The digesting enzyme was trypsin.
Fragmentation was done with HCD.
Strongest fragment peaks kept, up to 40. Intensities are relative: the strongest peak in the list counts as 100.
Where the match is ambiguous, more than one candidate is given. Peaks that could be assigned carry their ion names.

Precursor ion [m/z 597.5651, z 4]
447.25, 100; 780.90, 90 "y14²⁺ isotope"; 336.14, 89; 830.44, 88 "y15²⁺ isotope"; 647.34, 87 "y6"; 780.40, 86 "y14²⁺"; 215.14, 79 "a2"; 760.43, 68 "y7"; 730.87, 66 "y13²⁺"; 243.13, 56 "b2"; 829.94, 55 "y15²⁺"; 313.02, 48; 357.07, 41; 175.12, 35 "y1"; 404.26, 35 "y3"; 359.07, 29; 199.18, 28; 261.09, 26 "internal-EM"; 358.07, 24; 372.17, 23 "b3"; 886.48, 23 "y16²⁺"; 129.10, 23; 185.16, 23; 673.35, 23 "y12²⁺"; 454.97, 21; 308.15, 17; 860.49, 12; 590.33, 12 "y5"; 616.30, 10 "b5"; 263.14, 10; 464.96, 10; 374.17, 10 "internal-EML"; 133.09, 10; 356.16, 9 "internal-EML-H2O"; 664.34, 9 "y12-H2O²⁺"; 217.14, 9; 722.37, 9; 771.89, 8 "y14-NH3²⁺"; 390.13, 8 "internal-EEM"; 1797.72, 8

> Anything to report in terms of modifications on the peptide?
The answer is no.

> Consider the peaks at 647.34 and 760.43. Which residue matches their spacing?
The gap comes to 113.09. The residue that fits is leucine or isoleucine (L/I), residue mass 113.08.

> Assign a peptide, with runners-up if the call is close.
{"LEEMLIVVDENDKVIGADTKR": "99%"}